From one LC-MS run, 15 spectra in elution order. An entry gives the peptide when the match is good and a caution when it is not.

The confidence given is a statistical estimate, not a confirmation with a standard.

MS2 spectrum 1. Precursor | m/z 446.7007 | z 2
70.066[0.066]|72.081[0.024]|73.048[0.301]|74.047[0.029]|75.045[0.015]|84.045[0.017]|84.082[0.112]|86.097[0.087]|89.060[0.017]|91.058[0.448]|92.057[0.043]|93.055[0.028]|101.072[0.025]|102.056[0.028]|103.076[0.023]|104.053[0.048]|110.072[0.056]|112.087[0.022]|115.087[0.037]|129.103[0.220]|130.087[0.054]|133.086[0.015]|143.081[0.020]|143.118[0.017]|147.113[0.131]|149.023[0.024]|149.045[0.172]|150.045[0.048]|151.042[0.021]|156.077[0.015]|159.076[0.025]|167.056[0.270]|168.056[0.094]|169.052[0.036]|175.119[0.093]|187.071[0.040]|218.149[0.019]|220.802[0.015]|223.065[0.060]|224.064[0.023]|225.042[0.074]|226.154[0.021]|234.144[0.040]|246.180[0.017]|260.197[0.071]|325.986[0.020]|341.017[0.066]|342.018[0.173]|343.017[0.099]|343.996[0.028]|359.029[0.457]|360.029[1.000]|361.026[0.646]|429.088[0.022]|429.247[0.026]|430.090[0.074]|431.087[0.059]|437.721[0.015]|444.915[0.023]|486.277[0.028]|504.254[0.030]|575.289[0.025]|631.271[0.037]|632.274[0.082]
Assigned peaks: 84.045 Imm-E-H2O, 102.056 Imm-E, 104.053 Imm-M, 112.087 Imm-R-NH3, 159.076 a2, 175.119 y1, 187.071 b2, 504.254 y5, 575.289 y6
Suggested sequence: GEMATGNGR [90%]

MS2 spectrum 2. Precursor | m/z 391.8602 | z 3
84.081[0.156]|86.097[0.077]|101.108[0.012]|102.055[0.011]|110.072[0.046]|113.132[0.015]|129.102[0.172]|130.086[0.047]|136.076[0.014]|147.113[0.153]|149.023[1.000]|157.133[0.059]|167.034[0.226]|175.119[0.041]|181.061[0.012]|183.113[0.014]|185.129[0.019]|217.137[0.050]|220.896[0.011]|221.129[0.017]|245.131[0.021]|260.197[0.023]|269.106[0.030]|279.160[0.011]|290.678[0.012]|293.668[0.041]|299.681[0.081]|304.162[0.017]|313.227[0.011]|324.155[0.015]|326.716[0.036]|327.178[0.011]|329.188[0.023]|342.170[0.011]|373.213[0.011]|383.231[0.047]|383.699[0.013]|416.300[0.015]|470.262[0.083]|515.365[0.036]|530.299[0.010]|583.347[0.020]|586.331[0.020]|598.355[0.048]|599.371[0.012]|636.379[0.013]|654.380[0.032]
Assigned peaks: 84.081 Imm-K-NH3, 101.108 Imm-K, 102.055 Imm-E, 110.072 Imm-H, 175.119 y1, 221.129 a2, 304.162 y2
Suggested sequence: TFHGPSKDER [60%]

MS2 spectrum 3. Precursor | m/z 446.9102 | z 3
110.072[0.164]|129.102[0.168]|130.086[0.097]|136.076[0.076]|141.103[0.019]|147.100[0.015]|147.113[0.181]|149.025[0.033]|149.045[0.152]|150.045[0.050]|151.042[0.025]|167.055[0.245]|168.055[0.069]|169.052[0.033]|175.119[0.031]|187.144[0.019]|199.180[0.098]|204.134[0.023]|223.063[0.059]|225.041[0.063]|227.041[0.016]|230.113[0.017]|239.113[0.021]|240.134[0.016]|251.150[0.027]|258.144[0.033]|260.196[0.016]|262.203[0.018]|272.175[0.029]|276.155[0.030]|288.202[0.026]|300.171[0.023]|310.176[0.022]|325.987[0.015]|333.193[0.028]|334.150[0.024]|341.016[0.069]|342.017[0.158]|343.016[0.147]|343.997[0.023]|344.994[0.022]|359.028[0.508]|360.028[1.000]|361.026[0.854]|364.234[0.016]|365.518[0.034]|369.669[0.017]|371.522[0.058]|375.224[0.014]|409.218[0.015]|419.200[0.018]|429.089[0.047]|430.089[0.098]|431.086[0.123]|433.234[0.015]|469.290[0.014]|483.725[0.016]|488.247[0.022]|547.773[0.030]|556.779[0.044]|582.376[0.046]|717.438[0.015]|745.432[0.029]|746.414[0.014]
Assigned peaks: 110.072 Imm-H, 129.102 y1-H2O, 130.086 y1-NH3, 136.076 Imm-Y, 147.113 y1, 199.180 a2, 258.144 y2-H2O, 276.155 y2, 364.234 b3, 371.522 y9+++, 375.224 y3, 409.218 y10+++, 488.247 y8++, 547.773 y9-H2O++, 556.779 y9++
Suggested sequence: LLHTQYHAVEK [90%]

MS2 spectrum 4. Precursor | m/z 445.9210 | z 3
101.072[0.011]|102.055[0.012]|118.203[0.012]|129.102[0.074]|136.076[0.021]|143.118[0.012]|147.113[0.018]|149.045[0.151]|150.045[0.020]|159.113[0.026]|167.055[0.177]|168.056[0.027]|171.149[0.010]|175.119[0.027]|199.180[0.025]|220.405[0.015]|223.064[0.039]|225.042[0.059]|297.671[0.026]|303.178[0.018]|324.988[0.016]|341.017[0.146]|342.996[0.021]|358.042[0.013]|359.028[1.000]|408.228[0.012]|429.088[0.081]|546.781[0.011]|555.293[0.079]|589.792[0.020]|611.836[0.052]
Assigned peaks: 101.072 Imm-Q, 102.055 Imm-E, 175.119 y1, 199.180 a2, 408.228 y10+++, 546.781 y9-NH3++, 555.293 y9++, 611.836 y10++
Suggested sequence: LLGRHEQVVER [90%]

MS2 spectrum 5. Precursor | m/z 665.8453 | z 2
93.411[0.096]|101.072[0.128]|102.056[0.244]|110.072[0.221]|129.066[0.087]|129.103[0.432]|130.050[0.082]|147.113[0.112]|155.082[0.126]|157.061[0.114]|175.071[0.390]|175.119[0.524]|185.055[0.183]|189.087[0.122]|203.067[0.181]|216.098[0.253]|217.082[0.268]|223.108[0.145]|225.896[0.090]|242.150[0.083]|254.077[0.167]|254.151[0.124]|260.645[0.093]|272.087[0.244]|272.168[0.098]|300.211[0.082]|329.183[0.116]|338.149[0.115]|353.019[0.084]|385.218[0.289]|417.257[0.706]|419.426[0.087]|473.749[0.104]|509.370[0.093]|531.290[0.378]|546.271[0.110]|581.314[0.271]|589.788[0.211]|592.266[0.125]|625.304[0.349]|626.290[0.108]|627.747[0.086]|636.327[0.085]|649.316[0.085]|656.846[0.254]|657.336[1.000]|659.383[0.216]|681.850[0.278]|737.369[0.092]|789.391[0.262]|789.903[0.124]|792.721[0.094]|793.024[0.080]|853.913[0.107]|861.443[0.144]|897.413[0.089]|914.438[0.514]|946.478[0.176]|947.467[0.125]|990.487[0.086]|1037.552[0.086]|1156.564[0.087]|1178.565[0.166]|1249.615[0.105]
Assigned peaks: 102.056 Imm-E, 175.119 y1, 385.218 b3, 417.257 y3, 473.749 y7++, 656.846 prec-H2O++, 657.336 prec-NH3++, 897.413 b7-NH3, 914.438 b7, 946.478 y7, 1156.564 b9
Suggested sequence: RLDEWVDKNR [85%]

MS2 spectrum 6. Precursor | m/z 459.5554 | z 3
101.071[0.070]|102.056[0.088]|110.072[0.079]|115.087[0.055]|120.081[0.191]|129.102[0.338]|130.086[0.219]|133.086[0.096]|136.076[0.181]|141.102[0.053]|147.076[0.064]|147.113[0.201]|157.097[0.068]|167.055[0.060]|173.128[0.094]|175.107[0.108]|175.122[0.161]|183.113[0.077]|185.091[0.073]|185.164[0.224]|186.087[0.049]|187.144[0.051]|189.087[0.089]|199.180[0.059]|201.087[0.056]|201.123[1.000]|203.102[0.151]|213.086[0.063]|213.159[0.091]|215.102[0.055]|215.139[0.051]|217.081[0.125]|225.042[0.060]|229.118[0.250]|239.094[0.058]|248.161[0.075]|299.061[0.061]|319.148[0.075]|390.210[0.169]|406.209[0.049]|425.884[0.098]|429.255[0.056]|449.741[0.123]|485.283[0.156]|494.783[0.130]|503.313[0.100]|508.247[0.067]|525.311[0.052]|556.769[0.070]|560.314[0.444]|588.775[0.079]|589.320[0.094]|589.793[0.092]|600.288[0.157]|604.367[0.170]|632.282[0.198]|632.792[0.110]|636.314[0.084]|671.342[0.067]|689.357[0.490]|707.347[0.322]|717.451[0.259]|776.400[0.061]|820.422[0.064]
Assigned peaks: 120.081 Imm-F, 129.102 y1-H2O, 130.086 y1-NH3, 136.076 Imm-Y, 147.113 y1, 173.128 a2, 183.113 b2-H2O, 201.123 b2, 406.209 y6++, 556.769 y9-CH4SO++, 588.775 y9++, 600.288 y10-CH4SO++, 632.282 y10++
Suggested sequence: ISSYDDRFM(+15.99)VK [90%]

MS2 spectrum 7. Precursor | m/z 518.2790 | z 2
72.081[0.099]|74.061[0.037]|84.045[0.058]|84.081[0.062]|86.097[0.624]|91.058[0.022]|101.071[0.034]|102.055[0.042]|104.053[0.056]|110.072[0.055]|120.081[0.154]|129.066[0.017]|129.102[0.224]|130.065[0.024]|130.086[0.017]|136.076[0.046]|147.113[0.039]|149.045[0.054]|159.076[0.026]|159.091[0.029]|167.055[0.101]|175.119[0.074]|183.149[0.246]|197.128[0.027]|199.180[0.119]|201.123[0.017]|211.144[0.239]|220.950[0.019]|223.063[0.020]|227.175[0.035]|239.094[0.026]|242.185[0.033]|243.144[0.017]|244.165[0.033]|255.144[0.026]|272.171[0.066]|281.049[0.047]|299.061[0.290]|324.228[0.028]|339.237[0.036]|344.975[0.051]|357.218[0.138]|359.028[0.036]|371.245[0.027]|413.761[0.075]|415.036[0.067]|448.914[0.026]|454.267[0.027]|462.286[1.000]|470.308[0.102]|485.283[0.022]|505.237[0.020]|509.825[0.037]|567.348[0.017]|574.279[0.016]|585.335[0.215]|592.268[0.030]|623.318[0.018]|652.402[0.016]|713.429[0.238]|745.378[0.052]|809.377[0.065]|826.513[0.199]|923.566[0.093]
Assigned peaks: 74.061 Imm-T, 84.045 Imm-E-H2O, 86.097 Imm-L/I, 102.055 Imm-E, 104.053 Imm-M, 175.119 y1, 199.180 a2, 227.175 b2, 505.237 y4-NH3, 623.318 y5, 809.377 y7
Suggested sequence: ILGETSLM(+15.99)R [85%]
Likely also present: IPLKDVVPR, charge 2, m/z 518.83; its peaks: 211.144 b2, 272.171 y2, 324.228 b3, 470.308 y4, 567.348 b5, 585.335 y5, 713.429 y6, 826.513 y7, 923.566 y8

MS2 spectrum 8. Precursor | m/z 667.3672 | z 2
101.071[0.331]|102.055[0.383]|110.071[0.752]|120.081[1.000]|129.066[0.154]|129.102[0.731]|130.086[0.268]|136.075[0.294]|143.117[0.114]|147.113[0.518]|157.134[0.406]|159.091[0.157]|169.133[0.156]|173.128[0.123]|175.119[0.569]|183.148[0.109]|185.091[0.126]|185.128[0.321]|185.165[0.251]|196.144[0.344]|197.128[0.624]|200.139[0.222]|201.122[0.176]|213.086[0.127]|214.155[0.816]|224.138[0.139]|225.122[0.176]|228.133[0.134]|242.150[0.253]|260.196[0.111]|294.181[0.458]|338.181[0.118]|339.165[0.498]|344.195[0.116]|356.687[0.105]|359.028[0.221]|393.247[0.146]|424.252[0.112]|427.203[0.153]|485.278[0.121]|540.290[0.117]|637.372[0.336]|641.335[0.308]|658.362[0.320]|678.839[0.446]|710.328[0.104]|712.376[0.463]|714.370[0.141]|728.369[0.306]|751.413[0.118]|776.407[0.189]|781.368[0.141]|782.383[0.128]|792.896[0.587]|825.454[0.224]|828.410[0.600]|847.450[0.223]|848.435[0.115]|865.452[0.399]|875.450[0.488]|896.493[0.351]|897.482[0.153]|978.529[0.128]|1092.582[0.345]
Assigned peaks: 101.071 a1, 120.081 Imm-F, 129.102 y1-H2O, 130.086 y1-NH3, 147.113 y1, 214.155 a2, 224.138 b2-H2O, 225.122 b2-NH3, 242.150 b2, 294.181 y2, 338.181 b3-H2O, 339.165 b3-NH3, 344.195 internal PFV, 393.247 y3, 637.372 y5, 658.362 prec-H2O++, 751.413 y6, 776.407 b7-H2O, 848.435 y7-NH3, 865.452 y7, 1092.582 y9
Suggested sequence: QININNPFVFK [99%]

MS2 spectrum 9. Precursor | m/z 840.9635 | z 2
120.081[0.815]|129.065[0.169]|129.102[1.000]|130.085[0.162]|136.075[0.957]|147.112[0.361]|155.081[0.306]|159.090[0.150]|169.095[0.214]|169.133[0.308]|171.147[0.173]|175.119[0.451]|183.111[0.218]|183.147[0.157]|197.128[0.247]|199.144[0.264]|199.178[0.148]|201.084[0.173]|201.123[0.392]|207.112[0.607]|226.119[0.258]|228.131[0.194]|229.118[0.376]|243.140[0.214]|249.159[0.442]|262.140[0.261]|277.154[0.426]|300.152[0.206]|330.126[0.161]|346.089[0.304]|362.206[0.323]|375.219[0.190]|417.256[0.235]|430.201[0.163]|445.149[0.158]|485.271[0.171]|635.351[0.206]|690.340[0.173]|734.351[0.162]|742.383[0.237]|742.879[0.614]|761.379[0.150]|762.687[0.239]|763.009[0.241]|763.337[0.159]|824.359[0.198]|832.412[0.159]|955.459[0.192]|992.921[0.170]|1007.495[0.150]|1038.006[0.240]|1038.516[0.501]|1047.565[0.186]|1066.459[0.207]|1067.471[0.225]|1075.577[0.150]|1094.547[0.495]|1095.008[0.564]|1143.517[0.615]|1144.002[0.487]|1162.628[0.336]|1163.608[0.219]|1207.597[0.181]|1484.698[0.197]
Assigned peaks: 120.081 Imm-F, 129.102 y1-H2O, 130.085 y1-NH3, 136.075 Imm-Y, 147.112 y1, 249.159 a2, 262.140 y2, 277.154 b2, 375.219 y3, 1162.628 y10
Suggested sequence: LYNKDAVIEFLLDK [90%]

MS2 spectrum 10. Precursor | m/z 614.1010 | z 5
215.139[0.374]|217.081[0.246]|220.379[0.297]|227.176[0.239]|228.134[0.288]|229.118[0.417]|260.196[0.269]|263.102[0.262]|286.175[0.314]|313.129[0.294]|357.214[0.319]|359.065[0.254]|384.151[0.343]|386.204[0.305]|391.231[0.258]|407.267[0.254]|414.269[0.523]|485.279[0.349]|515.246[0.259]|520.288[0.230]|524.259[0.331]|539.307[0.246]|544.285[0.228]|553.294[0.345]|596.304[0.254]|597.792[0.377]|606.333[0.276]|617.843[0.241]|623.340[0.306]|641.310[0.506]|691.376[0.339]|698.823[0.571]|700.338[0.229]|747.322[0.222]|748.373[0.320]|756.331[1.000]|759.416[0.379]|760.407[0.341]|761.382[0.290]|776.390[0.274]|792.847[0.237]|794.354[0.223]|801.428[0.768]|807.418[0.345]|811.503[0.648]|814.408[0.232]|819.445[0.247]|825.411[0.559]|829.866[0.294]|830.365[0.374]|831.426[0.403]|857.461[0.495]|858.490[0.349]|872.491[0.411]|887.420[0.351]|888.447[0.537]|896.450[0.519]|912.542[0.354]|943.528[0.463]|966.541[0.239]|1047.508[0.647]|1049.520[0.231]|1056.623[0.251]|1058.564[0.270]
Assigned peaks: 260.196 y2, 357.214 internal SIVG, 407.267 y3, 515.246 y9-H2O++, 524.259 y9++, 544.285 b10-H2O++, 553.294 b10++, 597.792 y10++, 623.340 y5, 641.310 y11++, 698.823 y12++, 747.322 y13-H2O++, 756.331 y13++, 760.407 y6, 814.408 y7-NH3, 829.866 y14++, 830.365 y14++ isotope, 831.426 y7, 887.420 b24+++, 888.447 b8-NH3, 1047.508 y9
Suggested sequence: KFISDKDASIVGFFDDSFSEAHSEFLK [90%]

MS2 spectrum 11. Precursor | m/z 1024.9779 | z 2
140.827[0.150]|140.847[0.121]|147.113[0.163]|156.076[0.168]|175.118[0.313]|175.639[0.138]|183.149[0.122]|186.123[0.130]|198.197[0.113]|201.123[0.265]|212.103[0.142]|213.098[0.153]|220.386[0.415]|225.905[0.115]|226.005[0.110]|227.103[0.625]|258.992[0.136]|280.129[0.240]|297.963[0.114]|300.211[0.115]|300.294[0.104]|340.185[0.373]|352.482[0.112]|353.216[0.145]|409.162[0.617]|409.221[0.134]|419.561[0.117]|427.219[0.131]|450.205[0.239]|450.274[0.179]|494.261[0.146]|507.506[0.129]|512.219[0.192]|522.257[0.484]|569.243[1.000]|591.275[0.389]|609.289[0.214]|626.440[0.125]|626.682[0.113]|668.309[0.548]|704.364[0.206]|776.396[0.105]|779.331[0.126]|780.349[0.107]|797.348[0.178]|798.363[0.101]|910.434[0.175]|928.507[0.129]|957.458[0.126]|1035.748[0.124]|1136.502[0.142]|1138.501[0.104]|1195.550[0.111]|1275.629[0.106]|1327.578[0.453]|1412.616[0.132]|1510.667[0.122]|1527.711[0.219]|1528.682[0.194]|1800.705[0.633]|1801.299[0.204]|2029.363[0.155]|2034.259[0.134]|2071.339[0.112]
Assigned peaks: 156.076 y1, 213.098 y2, 280.129 b3, 340.185 internal PEL, 427.219 internal PELS, 494.261 a5, 512.219 y5, 522.257 b5, 569.243 y6, 591.275 b6-H2O, 609.289 b6, 668.309 y7, 704.364 b7-H2O, 779.331 y8-H2O, 797.348 y8, 910.434 y9, 1136.502 y11-NH3, 1327.578 y13, 1510.667 y15-NH3, 1527.711 y15
Suggested sequence: (-17.03)-QAPELSLSSQDLEVGGNQGH [99%]

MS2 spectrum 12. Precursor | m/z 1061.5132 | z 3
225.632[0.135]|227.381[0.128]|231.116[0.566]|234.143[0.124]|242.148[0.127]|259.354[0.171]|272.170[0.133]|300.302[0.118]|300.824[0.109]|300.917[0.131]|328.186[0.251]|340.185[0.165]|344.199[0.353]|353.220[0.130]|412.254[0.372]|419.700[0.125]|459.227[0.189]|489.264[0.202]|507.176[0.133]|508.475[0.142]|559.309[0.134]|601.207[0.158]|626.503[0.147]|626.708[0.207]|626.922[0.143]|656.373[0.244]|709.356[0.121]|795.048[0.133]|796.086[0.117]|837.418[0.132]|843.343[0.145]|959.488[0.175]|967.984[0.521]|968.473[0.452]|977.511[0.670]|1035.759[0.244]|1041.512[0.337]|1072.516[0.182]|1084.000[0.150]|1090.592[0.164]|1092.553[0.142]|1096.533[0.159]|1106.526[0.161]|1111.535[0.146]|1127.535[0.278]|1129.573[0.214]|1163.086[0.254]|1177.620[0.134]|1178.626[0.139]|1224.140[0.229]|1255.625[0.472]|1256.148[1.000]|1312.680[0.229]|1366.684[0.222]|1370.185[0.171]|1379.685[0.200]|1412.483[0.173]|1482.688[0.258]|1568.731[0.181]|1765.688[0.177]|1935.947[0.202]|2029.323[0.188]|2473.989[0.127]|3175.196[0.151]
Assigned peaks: 340.185 internal PLE, 412.254 y4, 459.227 internal LELC, 489.264 y9++, 559.309 y5, 601.207 b6-NH3, 656.373 y6, 843.343 b8-NH3, 959.488 y9-H2O, 967.984 y18++, 977.511 y9, 1041.512 y19++, 1090.592 y10, 1096.533 y20-H2O++, 1177.620 y11, 1178.626 y11 isotope, 1379.685 y13, 1482.688 y14
Suggested sequence: ASTDNEELLQFPLELCSDSLPSHPFPPAK [90%]

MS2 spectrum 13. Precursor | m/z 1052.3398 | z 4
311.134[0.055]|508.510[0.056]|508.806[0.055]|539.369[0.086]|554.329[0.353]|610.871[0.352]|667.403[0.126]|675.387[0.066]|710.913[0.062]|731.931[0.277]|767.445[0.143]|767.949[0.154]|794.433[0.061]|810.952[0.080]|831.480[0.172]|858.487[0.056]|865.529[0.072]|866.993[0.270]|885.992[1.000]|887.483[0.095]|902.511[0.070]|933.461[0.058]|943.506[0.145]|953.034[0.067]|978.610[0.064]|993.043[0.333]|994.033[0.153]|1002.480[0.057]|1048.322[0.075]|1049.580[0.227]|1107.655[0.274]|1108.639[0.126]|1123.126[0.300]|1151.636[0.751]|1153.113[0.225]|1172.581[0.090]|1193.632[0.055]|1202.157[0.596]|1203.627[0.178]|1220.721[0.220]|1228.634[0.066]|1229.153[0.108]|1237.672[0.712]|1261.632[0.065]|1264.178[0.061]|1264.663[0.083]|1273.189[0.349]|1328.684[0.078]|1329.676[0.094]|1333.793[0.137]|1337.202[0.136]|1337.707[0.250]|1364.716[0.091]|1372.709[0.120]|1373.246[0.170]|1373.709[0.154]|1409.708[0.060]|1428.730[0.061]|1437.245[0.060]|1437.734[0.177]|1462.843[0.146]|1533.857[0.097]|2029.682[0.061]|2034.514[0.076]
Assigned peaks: 539.369 b5, 554.329 b11++, 610.871 b12++, 667.403 b13++, 731.931 b14++, 767.445 b15++, 767.949 b15++ isotope, 831.480 b16++, 858.487 b17-NH3++, 865.529 b9, 866.993 b17++, 885.992 y15++, 902.511 b18++, 943.506 y16++, 953.034 b19++, 978.610 b10, 993.043 y17++, 1049.580 y18++, 1107.655 b11, 1123.126 y19++, 1151.636 y20++, 1193.632 y21-NH3++, 1202.157 y21++, 1220.721 b12, 1229.153 y22-NH3++, 1237.672 y22++, 1264.178 y23-H2O++, 1264.663 y23-NH3++, 1273.189 y23++, 1328.684 y24-NH3++, 1337.202 y24++, 1337.707 y24++ isotope, 1428.730 y26-NH3++, 1437.245 y26++, 1462.843 b14
Suggested sequence: IGLVRPGTALELLEAQAATGFIVDPVSNLRLPVEEAYKR [90%]

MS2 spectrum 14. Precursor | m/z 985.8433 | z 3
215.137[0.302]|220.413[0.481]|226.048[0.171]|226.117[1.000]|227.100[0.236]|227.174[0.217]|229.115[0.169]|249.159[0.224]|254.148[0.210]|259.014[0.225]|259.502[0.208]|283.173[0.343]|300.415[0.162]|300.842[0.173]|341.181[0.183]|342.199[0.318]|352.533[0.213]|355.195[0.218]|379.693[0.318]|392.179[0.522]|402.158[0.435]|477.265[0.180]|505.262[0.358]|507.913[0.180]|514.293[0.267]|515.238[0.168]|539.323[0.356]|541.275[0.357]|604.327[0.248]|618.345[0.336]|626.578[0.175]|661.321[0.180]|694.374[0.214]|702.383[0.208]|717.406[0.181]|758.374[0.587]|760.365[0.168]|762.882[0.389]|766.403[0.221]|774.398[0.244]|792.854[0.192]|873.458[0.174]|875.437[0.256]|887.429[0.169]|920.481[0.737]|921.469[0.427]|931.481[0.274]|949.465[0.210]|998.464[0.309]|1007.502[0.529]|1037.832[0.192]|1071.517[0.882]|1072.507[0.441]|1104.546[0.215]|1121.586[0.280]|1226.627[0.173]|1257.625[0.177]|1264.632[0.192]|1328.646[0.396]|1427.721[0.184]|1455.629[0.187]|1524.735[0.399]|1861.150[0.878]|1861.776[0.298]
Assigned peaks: 249.159 a2, 254.148 internal PVG, 341.181 internal PVGS, 342.199 internal LDL, 379.693 y6++, 392.179 b3, 477.265 a4, 505.262 b4, 514.293 y4, 541.275 internal PAFPQ, 618.345 b5, 661.321 y5, 717.406 b6, 758.374 y6, 762.882 y14++, 873.458 b8-H2O, 875.437 y16++, 887.429 y7, 920.481 y8-CH4SO, 931.481 y26+++, 1007.502 y9-CH4SO, 1071.517 y9, 1328.646 y12, 1427.721 y13, 1524.735 y14
Suggested sequence: YLDLLVSSPAFPQPVGSLSPEPM(+15.99)PLER [99%]

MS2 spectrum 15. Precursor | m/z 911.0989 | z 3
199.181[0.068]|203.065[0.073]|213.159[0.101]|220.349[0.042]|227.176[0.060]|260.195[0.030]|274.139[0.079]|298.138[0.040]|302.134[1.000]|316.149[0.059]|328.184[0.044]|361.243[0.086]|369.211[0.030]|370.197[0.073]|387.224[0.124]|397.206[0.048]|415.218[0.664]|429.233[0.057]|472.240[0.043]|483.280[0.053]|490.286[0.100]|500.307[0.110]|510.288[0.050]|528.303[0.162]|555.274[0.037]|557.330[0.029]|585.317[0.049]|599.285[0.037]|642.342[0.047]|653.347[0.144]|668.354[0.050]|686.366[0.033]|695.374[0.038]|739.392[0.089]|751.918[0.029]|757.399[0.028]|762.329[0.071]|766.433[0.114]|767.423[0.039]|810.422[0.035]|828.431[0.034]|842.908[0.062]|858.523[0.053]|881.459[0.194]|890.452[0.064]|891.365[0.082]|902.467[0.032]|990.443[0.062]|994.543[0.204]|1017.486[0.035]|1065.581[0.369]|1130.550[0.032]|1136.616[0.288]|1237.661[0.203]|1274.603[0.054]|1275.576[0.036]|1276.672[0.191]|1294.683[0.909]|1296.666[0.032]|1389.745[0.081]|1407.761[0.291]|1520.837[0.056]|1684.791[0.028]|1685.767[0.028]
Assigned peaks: 599.285 b6, 762.329 y6, 842.908 y15++, 891.365 y7, 990.443 y8, 1274.603 y11, 1684.791 y15
Suggested sequence: ICDPGLTAFEPEALGNLVEGMDFHR [90%]
Likely also present: SDVLLGTAALDIYETLK, charge 2, m/z 911.50; its peaks: 203.065 b2, 260.195 y2, 302.134 b3, 361.243 y3, 415.218 b4, 490.286 y4, 528.303 b5, 653.347 y5, 686.366 b7, 766.433 y6, 881.459 y7, 994.543 y8, 1065.581 y9, 1136.616 y10, 1237.661 y11, 1294.683 y12, 1407.761 y13

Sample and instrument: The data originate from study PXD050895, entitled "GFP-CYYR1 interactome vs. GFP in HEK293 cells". Biological source: Homo sapiens. The study asks which proteins interact with the previously uncharacterised protein CYYR1. HEK293 cells were transfected with GFP-CYYR1 or GFP alone, and lysates were purified on GFP-Trap resin and compared by label-free quantitative proteomics, with five biological replicates per condition. GFP-Trap pull-down from transfected HEK293 lysates, on-bead trypsin/LysC digestion, C18 StageTip desalting; nanoLC (50 cm C18, 91 min gradient) on Q Exactive HF-X, data-dependent top-20 HCD, label-free quantification. The sample: strain: HEK293; material: cell lysate; extract: GFP-Trap affinity pull-down. enzyme=trypsin. Acquisition details: instrument Q Exactive HF-X, fragmentation HCD.